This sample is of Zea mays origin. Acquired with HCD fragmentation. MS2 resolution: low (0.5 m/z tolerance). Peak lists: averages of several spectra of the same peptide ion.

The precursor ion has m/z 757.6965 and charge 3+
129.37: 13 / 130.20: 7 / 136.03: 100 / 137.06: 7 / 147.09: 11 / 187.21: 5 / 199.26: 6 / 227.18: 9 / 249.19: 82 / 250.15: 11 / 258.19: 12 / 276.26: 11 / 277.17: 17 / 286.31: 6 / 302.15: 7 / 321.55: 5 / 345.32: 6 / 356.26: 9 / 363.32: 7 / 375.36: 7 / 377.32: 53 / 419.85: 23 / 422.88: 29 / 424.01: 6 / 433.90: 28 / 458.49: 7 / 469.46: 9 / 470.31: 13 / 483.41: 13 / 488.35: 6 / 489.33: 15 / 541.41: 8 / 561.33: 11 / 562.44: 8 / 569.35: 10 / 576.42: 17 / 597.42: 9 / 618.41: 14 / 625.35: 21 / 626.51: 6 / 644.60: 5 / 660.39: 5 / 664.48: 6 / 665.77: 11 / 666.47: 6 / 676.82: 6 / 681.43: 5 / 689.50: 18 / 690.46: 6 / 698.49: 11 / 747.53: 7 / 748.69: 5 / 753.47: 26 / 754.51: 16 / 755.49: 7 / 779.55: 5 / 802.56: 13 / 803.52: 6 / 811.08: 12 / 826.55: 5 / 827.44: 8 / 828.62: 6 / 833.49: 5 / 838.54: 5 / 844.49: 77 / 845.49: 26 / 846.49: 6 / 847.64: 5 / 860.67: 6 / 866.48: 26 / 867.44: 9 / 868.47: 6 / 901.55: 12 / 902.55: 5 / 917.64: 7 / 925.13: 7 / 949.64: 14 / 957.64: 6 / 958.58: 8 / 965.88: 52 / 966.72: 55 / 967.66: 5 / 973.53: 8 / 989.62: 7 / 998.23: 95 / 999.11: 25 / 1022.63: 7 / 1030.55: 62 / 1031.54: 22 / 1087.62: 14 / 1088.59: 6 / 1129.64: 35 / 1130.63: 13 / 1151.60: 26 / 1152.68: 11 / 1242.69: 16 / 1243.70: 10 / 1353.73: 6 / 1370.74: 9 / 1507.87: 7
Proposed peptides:
1. IYPGM[Oxidation]WHQIVGEPEENVEK (confidence 0.90)
2. IYPGMW[Oxidation]HQIVGEPEENVEK (confidence 0.05)
Formula: C102H151N25O32S
Bond coverage: 15 of 18
Order not shown by the fragments: I1-Y2, G4-W6
Fragment assignments, assuming the first:
- 147.09: y(1)
- 276.26: y(2)
- 375.36: y(3)
- 489.33: y(4)
- 618.41: y(5)
- 747.53: y(6)
- 844.49: y(7)
- 422.88: y(7)²⁺
- 973.53: y(8)
- 1030.55: y(9)
- 1129.64: y(10)
- 1242.69: y(11)
- 1370.74: y(12)
- 1507.87: y(13)
- 949.64: y(16)²⁺
- 998.23: y(17)²⁺
- 665.77: y(17)³⁺
- 277.17: b(2)
- 901.55: b(7)
- 258.19: y(2)-H2O
- 826.55: y(7)-H2O
- 1353.73: y(12)-NH3
- 838.54: y(14)-H2O²⁺
- 356.26: b(3)-H2O
- 249.19: a(2)
- 136.03: imm(Y)
- 845.49: y(7) iso1
- 902.55: b(7) iso1
- 1031.54: y(9) iso1
- 1130.63: y(10) iso1
- 1243.70: y(11) iso1